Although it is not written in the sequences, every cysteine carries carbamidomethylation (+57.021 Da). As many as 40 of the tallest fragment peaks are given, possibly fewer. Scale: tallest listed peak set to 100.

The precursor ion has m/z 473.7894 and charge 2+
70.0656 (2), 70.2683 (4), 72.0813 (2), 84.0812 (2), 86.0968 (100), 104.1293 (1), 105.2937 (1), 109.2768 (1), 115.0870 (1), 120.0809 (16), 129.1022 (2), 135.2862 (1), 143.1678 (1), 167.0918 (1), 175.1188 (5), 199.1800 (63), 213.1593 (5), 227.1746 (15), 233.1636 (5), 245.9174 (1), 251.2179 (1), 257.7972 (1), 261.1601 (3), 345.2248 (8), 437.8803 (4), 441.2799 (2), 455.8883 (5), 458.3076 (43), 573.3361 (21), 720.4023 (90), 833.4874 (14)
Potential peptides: {"LLFDLGLR": "99%"}
Calculated monoisotopic mass: 945.5648 Da
Explained intensity: 91%
Cleavages seen: 6 of 7
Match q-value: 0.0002
Source protein: TonB-dependent receptor, plug (Fjoh_1438, A5FJZ8)
Position in protein: 589-596
Neutral mass: 945.564 Da
Assigned peaks:
imm L/I: 86.0968
imm F: 120.0809
y1: 175.1188
a2: 199.1800
b2: 227.1746
internal-LF-CO: 233.1636
internal-LF: 261.1601
y3: 345.2248
y4-NH3: 441.2799
y4: 458.3076
y5: 573.3361
y6: 720.4023
y7: 833.4874

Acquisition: Sampled organism(s): Flavobacterium johnsoniae. The study asks which PorP/SprF-like shuttle proteins recognize Type B C-terminal domains (CTDs) of type IX secretion substrates in Flavobacterium johnsoniae. Strains producing sfGFP fused to various CTDs, or periplasmic sfGFP as a control, were cross-linked and anti-GFP pull-downs were analysed by label-free quantitative proteomics, with three biological replicates each injected three times. Experimental condition: strain: CJ1827 (streptomycin-resistant derivative of ATCC 17061); material: cell lysate; medium: Casitone Yeast Extract (CYE); extract: anti-GFP co-immunoprecipitation after DSSO cross-linking. The protease used was trypsin. The mass spectrometer was Q Exactive Plus. Charge deconvolution was applied to those fragments whose charge was readable.